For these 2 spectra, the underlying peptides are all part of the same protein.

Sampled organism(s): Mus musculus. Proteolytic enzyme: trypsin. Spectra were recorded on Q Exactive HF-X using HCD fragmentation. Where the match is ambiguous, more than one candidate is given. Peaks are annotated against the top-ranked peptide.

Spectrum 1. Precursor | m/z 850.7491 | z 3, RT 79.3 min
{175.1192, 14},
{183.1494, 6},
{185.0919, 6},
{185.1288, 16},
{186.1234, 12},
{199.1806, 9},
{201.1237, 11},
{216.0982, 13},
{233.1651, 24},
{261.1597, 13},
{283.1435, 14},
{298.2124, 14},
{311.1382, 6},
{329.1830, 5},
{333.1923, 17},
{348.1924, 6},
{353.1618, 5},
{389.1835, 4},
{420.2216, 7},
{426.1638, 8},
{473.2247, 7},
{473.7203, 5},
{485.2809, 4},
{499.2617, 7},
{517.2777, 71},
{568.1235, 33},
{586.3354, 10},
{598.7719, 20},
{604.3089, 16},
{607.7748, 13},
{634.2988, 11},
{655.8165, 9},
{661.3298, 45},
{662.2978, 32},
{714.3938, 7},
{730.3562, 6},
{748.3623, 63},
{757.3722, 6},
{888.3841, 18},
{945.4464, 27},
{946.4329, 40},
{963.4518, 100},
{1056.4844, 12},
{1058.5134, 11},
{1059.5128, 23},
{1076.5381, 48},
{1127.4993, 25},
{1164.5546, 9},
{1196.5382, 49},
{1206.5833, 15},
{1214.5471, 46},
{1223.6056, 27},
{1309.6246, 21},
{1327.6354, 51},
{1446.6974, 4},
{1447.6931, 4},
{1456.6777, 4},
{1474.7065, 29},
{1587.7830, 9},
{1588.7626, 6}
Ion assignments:
* 333.19 = y2
* 420.22 = y3
* 517.28 = y4
* 604.31 = y5
* 661.33 = y6
* 748.36 = y7
* 963.45 = y9
* 1076.54 = y10
* 1223.61 = y11
* 311.14 = b2
* 426.16 = b3
* 662.30 = b5
* 888.38 = b7
* 1056.48 = b9
* 1127.50 = b10
* 1214.55 = b11
* 607.77 = b11 2+
* 1327.64 = b12
* 1474.71 = b13
* 1587.78 = b14
* 945.45 = b17 2+
* 499.26 = y4-H2O
* 730.36 = y7-H2O
* 946.43 = y9-NH3
* 473.22 = y9-H2O 2+
* 473.72 = y9-NH3 2+
* 1058.51 = y10-H2O
* 1059.51 = y10-NH3
* 1206.58 = y11-NH3
* 1196.54 = b11-H2O
* 598.77 = b11-H2O 2+
* 1309.62 = b12-H2O
* 1456.68 = b13-H2O
* 283.14 = a2
* 634.30 = a5
* 1446.70 = a13
* 185.09 = int. SP
* 201.12 = int. SL
* 216.10 = int. NT
* 233.17 = int. LF-CO
* 261.16 = int. LF
* 329.18 = int. LNT
* 348.19 = int. SLF
* 1447.69 = a13 M+1
Top candidate: YFDVHPEPAASLFLNTSGSPSWK
Match confidence: 99%

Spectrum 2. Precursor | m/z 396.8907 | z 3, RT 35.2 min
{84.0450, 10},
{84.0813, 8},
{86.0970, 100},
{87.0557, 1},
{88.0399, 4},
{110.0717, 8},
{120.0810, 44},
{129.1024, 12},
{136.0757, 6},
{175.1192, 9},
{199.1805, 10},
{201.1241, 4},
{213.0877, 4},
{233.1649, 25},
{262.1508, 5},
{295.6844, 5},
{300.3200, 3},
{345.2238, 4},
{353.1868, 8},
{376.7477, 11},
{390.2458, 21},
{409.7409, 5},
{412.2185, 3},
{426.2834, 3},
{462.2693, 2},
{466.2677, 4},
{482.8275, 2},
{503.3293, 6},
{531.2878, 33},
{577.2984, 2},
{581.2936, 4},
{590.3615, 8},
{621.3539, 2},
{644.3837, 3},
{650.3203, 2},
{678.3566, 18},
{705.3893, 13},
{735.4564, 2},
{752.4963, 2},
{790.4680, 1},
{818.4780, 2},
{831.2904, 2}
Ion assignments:
* 390.25 = y3
* 503.33 = y4
* 590.36 = y5
* 295.68 = y5 2+
* 705.39 = y6
* 818.48 = y7
* 409.74 = y7 2+
* 129.10 = y1-H2O
* 466.27 = b4-H2O
* 581.29 = b5-H2O
* 201.12 = int. SI
* 84.05 = immonium E-H2O
* 84.08 = immonium K-NH3
* 86.10 = immonium L/I
* 88.04 = immonium D
Top candidate: QELIDSISRK
Match confidence: 99%

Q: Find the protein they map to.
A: Protein Shroom2 (Shroom2, A2ALU4).

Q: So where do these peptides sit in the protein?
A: YFDVHPEPAASLFLNTSGSPSWK (122-144), QELIDSISRK (1303-1312).

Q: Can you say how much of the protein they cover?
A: Out of 1481 residues, 33; that is 2%.